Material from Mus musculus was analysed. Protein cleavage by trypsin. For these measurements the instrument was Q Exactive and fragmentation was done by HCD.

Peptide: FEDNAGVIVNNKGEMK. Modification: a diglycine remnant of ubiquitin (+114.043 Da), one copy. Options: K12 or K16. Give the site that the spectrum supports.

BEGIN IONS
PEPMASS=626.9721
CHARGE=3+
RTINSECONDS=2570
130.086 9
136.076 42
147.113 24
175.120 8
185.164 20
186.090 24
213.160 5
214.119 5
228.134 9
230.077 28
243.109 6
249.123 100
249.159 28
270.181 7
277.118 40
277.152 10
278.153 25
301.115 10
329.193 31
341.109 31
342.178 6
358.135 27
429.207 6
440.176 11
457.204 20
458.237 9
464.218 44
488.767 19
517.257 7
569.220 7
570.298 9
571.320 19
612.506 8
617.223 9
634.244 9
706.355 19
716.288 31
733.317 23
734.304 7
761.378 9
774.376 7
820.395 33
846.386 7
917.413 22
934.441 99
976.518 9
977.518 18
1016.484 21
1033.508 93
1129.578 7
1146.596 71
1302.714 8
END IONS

The residue carrying it is K12: FEDNAGVIVNNK[GG]GEMK. A modification at K12 accounts for y1 at 147.113, y2 at 278.153 and y4 at 464.218, whereas one at K16 does not.

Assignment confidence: 0.99
Assigned peaks: 130.086 (y1-NH3), 147.113 (y1), 185.164 (internal VI-CO), 213.160 (internal VI), 214.119 (internal VN), 228.134 (internal AGV), 230.077 (internal DN), 243.109 (internal NAG), 249.123 (a2), 270.181 (internal GVI), 277.118 (b2), 278.153 (y2), 301.115 (internal DNA), 342.178 (internal NAGV), 358.135 (internal DNAG), 429.207 (internal K[GG]GE), 464.218 (y4), 517.257 (y8++), 570.298 (internal VNNK[GG]), 617.223 (b6-NH3), 634.244 (b6), 706.355 (y5), 716.288 (b7-NH3), 733.317 (b7), 820.395 (y6), 917.413 (y7-NH3), 934.441 (y7), 1016.484 (y8-NH3), 1033.508 (y8), 1129.578 (y9-NH3), 1146.596 (y9)